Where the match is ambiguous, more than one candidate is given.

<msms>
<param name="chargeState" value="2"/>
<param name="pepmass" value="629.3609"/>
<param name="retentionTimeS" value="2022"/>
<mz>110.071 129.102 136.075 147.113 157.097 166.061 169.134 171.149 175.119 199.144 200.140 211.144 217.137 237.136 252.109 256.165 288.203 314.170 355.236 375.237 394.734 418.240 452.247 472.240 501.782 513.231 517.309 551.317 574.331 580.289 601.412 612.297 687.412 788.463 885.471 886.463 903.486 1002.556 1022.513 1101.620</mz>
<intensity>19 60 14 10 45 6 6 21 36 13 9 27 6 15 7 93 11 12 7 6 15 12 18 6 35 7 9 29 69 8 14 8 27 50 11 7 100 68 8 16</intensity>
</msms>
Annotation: 129.102 [a2], 157.097 [b2], 171.149 [int VV-CO], 175.119 [y1], 199.144 [int VV], 256.165 [b3], 314.170 [int VVD], 355.236 [b4], 394.734 [y7++], 418.240 [y3], 452.247 [y8++], 501.782 [y9++], 517.309 [y4], 551.317 [y10++], 574.331 [y5], 687.412 [y6], 788.463 [y7], 885.471 [y8-H2O], 886.463 [y8-NH3], 903.486 [y8], 1002.556 [y9], 1101.620 [y10]
Candidate peptides: {"GVVVDTIGVKDR": "99%"}
Mods: none
Calculated monoisotopic mass: 1256.7089 Da
Matched intensity: 80%
Bond coverage: 9 of 11
Protein match: 3-hexulose-6-phosphate synthase (SAMN05192545_1345, A0ABY0UBX5)
Protein positions: 106-117
Neutral mass: 1256.707 Da
Residues the ladder does not order: G1-V2, K10-D11

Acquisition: Sample organism: Maribacter sp. MAR_2009_72. Recorded for this sample: strain: MAR_2009_72 (DSM 29384); material: cells; medium: HaHa_100V with 0.3 g/L casamino acids; treatment: galactose; dose: 2 g/L; time: harvest at OD600 0.25. Digest: trypsin. Precursors were fragmented using HCD; instrument: Q Exactive HF.